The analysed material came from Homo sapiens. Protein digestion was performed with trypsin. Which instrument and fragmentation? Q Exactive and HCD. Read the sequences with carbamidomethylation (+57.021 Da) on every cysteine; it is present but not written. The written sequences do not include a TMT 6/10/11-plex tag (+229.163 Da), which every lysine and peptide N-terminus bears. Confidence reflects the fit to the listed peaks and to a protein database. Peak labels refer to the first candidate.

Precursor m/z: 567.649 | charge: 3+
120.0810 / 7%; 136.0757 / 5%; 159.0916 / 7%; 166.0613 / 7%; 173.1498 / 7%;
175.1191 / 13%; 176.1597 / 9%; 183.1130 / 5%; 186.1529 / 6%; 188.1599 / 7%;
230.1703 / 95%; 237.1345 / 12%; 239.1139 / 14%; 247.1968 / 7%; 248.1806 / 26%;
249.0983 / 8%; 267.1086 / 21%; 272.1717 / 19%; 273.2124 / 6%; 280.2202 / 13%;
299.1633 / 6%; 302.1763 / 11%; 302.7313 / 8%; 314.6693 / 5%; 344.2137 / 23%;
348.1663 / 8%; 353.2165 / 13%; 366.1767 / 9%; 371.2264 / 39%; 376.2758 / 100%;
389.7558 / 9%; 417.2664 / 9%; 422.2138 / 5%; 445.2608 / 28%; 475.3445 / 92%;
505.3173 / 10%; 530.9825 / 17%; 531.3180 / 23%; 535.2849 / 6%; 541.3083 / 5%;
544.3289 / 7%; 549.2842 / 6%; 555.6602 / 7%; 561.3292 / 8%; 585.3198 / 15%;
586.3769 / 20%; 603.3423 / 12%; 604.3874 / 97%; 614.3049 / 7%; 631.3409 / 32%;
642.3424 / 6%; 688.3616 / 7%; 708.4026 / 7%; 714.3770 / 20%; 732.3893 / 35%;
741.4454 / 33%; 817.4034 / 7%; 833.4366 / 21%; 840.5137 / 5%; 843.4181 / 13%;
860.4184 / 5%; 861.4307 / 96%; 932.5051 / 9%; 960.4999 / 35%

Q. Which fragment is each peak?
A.
imm W	159.0916
whole tag	230.1703
internal-VH	237.1345
internal-HE-CO	239.1139
internal-HE-H2O	249.0983
internal-HE	267.1086
b1	344.2137
internal-EVH-H2O	348.1663
internal-EVH	366.1767
y4^2+	371.2264
y1	376.2758
a2	417.2664
b2	445.2608
y2	475.3445
b7^2+	549.2842
y3-H2O	586.3769
a3	603.3423
y3	604.3874
b3	631.3409
b4-H2O	714.3770
b4	732.3893
y4	741.4454
a5	833.4366
y5	840.5137
b5-H2O	843.4181
b5	861.4307
a6	932.5051
b6	960.4999

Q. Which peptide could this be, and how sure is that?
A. NTWTEVHEVK, 99%

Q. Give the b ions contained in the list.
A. b1, b2, b3, b4, b5, b6 and b7.

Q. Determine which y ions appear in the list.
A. y1, y2, y3, y4 and y5.

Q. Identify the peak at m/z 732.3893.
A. The peak at m/z 732.3893 is assigned to b4, which represents the first 4 residues (NTWT), charge 1+.

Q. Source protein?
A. L-amino-acid oxidase (IL4I1, Q96RQ9), residues 144 to 153.